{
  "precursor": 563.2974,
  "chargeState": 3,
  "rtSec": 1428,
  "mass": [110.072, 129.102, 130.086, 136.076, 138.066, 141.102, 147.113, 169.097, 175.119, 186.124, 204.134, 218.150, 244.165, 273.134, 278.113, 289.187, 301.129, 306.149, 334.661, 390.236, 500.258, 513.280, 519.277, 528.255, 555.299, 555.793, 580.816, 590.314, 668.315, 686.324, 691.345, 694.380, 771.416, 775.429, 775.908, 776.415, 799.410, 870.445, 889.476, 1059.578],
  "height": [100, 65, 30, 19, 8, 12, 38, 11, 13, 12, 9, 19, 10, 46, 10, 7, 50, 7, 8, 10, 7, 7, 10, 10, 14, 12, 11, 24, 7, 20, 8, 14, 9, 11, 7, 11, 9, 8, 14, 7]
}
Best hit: HYGGLTGLNK[Carbamidomethyl]AETAAK, fairly confident
Modified residues: carbamidomethylation on K10
Chemical formula: C73H118N22O24
Theoretical neutral mass: 1686.8689 Da
Order not fixed by the main ion series: G3-L5
Peak labels: 147.113 is y1, 218.150 is y2, 289.187 is y3, 390.236 is y4, 519.277 is y5, 590.314 is y6, 775.429 is y7, 889.476 is y8, 1059.578 is y10, 580.816 is y11^2+, 694.380 is y14^2+, 775.908 is y15^2+, 301.129 is b2, 528.255 is b5, 686.324 is b7, 799.410 is b8, 129.102 is y1-H2O, 130.086 is y1-NH3, 306.149 is b6-H2O^2+, 668.315 is b7-H2O, 334.661 is b7-H2O^2+, 691.345 is b13-H2O^2+, 273.134 is a2, 500.258 is a5, 771.416 is a8, 278.113 is int. YGG, 110.072 is immonium H, 136.076 is immonium Y, 776.415 is y15^2+ isotope

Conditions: The biological material was derived from Homo sapiens. Sample conditions: strain: LN308 glioblastoma cell line; material: conditioned medium (secretome); medium: serum-free DMEM; extract: ethanol-precipitated proteins, tryptic digest. The proteins were cleaved with trypsin. Mass spectrometer: Q Exactive. Fragmentation method: HCD.